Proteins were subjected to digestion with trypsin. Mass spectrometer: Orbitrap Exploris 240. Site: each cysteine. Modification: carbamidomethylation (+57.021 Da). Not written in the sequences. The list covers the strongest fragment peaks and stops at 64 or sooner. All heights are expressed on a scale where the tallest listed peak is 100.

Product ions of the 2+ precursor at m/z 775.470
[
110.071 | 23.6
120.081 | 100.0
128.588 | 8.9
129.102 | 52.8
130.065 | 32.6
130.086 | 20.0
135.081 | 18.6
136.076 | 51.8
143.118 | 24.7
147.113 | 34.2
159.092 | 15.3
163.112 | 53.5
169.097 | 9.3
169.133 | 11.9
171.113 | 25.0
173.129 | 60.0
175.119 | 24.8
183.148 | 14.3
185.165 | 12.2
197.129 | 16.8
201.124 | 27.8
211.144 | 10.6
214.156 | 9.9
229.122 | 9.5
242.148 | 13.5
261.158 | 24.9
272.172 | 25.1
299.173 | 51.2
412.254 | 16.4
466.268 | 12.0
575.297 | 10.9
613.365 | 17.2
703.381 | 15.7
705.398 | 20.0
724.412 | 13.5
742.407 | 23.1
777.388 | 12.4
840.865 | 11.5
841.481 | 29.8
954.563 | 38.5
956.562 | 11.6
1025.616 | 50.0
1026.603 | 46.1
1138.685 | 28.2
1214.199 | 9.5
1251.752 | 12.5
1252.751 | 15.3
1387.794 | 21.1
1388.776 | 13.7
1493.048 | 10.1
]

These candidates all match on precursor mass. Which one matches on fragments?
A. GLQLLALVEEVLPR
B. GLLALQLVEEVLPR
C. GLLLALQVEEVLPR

It's A: GLQLLALVEEVLPR. Compare the matched b and y ions: 12 for A, 7 for B and 6 for C.

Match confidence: very strong
Peaks accounted for:
143.118,a2
171.113,b2
175.119,y1
272.172,y2
299.173,b3
412.254,b4
613.365,y5
724.412,y6-H2O
742.407,y6
841.481,y7
954.563,y8
1025.616,y9
1138.685,y10
1251.752,y11
1252.751,y11 M+1